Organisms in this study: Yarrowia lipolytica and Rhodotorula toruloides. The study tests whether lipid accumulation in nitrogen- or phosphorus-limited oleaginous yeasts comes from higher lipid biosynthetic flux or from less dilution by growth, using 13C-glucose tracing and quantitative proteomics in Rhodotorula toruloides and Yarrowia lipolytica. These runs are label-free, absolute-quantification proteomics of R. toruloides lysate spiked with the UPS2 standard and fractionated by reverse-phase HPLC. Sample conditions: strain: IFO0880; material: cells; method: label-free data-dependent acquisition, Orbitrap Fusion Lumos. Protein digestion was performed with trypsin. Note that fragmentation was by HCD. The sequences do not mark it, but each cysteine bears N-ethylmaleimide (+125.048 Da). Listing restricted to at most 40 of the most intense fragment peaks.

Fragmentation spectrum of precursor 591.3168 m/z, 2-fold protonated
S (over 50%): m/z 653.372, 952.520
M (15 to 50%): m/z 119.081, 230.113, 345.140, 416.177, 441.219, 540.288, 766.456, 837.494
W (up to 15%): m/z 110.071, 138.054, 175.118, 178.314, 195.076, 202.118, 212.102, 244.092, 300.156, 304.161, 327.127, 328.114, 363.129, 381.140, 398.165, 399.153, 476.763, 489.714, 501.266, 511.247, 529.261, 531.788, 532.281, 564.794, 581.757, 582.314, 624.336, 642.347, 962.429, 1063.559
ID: TQDAILVHER (confidence 99%)
Elemental formula: C50H84N16O17; Error: -0.8 ppm; Bond coverage: 8 of 9; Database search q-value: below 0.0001; Measured neutral mass: 1180.619 Da; Specificity: one end was not made by the enzyme
Labelled peaks: {"175.118": "y1", "304.161": "y2", "441.219": "y3", "540.288": "y4", "653.372": "y5", "766.456": "y6", "837.494": "y7", "952.520": "y8", "476.763": "y8++", "230.113": "b2", "345.140": "b3", "416.177": "b4", "529.261": "b5", "642.347": "b6", "1063.559": "y9-NH3", "531.788": "y9-H2O++", "532.281": "y9-NH3++", "212.102": "b2-H2O", "327.127": "b3-H2O", "328.114": "b3-NH3", "398.165": "b4-H2O", "399.153": "b4-NH3", "511.247": "b5-H2O", "624.336": "b6-H2O", "202.118": "a2", "501.266": "a5", "582.314": "parent-H2O++", "244.092": "int QD", "300.156": "int DAI", "110.071": "imm(H)"}